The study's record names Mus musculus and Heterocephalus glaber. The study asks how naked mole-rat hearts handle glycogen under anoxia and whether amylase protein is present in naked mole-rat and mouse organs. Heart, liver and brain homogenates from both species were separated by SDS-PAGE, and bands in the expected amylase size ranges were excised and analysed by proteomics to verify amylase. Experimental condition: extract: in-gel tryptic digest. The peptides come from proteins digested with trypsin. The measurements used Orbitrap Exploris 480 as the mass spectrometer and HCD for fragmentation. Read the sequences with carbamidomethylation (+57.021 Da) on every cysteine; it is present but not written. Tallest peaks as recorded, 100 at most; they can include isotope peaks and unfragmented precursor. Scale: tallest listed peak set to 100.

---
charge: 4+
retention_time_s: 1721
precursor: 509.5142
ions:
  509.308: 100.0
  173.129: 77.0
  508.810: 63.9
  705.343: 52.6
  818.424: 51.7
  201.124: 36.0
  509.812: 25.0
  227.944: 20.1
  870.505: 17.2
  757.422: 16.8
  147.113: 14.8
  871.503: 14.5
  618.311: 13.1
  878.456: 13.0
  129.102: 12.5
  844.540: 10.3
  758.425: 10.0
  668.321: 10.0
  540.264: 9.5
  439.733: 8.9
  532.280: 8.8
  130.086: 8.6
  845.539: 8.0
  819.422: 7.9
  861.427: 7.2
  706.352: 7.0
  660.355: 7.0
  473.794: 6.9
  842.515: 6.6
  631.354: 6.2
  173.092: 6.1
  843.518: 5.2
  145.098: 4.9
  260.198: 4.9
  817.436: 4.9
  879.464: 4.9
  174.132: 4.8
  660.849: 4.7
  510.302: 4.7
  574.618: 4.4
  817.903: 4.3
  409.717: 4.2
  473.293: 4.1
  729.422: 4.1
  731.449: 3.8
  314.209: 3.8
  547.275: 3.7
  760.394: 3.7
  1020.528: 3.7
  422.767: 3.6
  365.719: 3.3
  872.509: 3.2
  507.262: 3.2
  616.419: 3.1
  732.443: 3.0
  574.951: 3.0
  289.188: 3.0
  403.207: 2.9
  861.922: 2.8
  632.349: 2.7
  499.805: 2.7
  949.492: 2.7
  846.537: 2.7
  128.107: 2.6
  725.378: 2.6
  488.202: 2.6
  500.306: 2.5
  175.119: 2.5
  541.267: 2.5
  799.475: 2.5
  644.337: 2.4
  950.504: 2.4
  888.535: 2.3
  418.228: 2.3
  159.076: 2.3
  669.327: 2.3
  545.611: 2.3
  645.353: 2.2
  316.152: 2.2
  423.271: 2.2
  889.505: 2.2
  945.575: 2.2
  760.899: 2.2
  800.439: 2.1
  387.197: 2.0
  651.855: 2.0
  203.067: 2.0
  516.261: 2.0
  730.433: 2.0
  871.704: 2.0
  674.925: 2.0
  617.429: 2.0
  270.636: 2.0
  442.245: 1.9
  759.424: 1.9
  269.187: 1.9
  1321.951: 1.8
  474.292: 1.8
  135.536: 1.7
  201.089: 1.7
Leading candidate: SLLSN(deam)AEGNKAAPIQHNNR
Posterior probability: 98%
Modifications: deamidation on N5 | Elemental formula: C84H139N29O30
Annotated peaks: 175.119 is y1+ +R; 403.207 is y3+ +NN; 540.264 is y4+ +H; 270.636 is y4++; 668.321 is y5+ +Q; 878.456 is y7+ +PI; 439.733 is y7++; 949.492 is y8+ +A; 1020.528 is y9+ +A; 660.355 is y12++ +GNK; 760.394 is y14++ +AE; 507.262 is y14+++; 817.903 is y15++ +N(deam); 545.611 is y15+++; 861.427 is y16++ +S; 574.618 is y16+++; 201.124 is b2+ +SL; 314.209 is b3+ +L; 516.261 is b5+ +SN(deam); 173.129 is a2+; 316.152 is internal-LSN(deam); 174.132 is a2+ M+1; 541.267 is y4+ M+1; 574.951 is y16+++ M+1; 669.327 is y5+ M+1; 760.899 is y14++ M+1; 861.922 is y16++ M+1; 879.464 is y7+ M+1; 950.504 is y8+ M+1